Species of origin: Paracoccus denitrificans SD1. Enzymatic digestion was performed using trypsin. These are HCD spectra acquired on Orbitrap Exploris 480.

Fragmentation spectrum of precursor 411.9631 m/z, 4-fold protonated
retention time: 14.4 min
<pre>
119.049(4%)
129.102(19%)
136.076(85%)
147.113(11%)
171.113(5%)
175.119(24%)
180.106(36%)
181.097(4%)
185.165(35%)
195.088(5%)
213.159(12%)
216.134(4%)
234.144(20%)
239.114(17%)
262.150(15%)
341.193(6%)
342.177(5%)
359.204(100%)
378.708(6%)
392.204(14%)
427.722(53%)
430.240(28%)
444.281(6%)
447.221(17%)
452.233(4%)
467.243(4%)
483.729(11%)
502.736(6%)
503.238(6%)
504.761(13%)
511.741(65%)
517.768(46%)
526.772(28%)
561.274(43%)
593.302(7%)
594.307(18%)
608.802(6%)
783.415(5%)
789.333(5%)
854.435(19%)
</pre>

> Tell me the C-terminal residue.
R, arginine.

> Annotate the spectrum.
136.08	Y immonium
175.12	y1
180.11	y3^2
195.09	internal-HG
239.11	b2
262.15	y2
341.19	y3-18
342.18	y3-17
359.20	y3
392.20	b7^2
427.72	b8^2
430.24	y4
452.23	b4
467.24	b9-18^2
517.77	b10-18^2
526.77	b10^2
593.30	y5
854.44	b8

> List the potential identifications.
THGRPPHAPTYAPSR
Match probability: 0.99

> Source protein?
Rhomboid family protein (Pden_2337, A1B4I4), residues 218 to 232.